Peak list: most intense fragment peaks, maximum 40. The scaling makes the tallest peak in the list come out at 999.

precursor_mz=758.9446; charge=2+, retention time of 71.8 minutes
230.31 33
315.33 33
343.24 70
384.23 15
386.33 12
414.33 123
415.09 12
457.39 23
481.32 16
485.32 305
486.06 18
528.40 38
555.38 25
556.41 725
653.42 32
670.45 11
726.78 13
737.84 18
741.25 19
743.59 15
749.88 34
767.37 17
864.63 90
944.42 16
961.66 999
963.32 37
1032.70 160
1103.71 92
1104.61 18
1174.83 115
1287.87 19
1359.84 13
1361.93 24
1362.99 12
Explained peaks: 864.63 = y10, 961.66 = y11 +P, 1032.70 = y12 +A, 1103.71 = y13 +A, 1174.83 = y14 +A, 414.33 = b2 +(tmt)-LA, 485.32 = b3 +A, 556.41 = b4 +A, 555.38 = y7-H2O, 315.33 = a1, 457.39 = a3, 528.40 = a4, 749.88 = p-H2O 2+, 1104.61 = y13 iso1
Interpretation: (tmt)-LAAAPPPPAAAGGAR (99%)
Modified residues: a TMT 6/10/11-plex tag on the N-terminus
Molecular formula: C65[13C]4H114N19[15N]O18
Calculated mass: 1515.8725 Da
Mass error: +1.4 ppm
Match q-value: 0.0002
Measured neutral mass: 1515.875 Da

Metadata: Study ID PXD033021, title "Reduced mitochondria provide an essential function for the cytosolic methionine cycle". Source organism: Paratrimastix pyriformis. The peptides result from digestion with trypsin. The fragmentation method was CID, and the measurements were made on Orbitrap Fusion. Fragments were measured at unit resolution, so match them within 0.5 m/z.